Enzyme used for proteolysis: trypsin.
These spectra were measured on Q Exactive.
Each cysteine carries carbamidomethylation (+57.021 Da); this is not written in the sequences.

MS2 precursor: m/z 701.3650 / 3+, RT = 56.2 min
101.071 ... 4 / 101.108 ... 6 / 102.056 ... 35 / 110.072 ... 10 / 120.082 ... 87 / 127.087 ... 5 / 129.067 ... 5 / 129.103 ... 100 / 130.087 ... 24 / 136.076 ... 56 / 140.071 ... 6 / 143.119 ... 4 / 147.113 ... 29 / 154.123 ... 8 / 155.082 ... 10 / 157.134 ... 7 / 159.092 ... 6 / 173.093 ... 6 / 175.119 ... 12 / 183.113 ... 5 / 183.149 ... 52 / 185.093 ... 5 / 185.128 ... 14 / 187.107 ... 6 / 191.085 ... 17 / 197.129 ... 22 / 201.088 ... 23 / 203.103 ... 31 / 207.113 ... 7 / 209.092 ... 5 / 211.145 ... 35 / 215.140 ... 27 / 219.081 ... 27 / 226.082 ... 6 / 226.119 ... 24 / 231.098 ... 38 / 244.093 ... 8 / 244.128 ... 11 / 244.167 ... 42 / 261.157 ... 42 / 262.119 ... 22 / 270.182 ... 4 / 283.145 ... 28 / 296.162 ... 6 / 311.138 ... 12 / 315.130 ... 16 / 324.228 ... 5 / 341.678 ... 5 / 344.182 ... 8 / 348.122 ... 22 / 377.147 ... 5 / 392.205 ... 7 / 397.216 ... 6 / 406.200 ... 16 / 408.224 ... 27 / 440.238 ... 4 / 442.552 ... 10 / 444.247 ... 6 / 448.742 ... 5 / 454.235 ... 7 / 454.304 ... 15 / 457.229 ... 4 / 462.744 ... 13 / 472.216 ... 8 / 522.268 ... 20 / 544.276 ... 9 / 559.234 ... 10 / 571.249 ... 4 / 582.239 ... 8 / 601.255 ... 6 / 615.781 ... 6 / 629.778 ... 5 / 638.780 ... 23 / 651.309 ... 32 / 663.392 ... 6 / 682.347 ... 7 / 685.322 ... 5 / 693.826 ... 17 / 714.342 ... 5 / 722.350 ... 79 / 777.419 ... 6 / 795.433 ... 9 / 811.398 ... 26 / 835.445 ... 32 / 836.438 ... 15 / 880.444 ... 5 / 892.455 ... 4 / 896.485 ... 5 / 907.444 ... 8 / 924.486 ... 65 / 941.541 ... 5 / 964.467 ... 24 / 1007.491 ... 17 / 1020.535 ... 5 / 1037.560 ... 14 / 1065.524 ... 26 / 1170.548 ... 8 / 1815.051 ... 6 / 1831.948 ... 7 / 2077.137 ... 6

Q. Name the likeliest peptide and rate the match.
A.
1. LPIKNNDEITELAENFNK (0.99)

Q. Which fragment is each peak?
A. {"imm K": 101.108, "imm E": 102.056, "imm F": 120.082, "y1-H2O": 129.103, "y1-NH3": 130.087, "y1": 147.113, "a2": 183.149, "b2": 211.145, "y2-NH3": 244.128, "y2": 261.157, "int AEN": 315.130, "b3": 324.228, "int EIT": 344.182, "y3": 408.224, "b8-NH3++": 454.235, "b8++": 462.744, "int KNND": 472.216, "y4": 522.268, "y5": 651.309, "b6-NH3": 663.392, "b12-NH3++": 682.347, "y6": 722.350, "b7-H2O": 777.419, "b7": 795.433, "y7": 835.445, "a8": 896.485, "b8-NH3": 907.444, "b8": 924.486, "y8": 964.467, "b9-NH3": 1020.535, "b9": 1037.560, "y9": 1065.524}

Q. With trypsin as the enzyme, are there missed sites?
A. After K4; 1 in total.

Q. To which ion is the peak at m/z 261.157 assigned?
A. The identity of the m/z 261.157 peak is y2: the last 2 residues (NK), charge 1+.

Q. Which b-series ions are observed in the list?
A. b2, b3, b7, b8 and b9.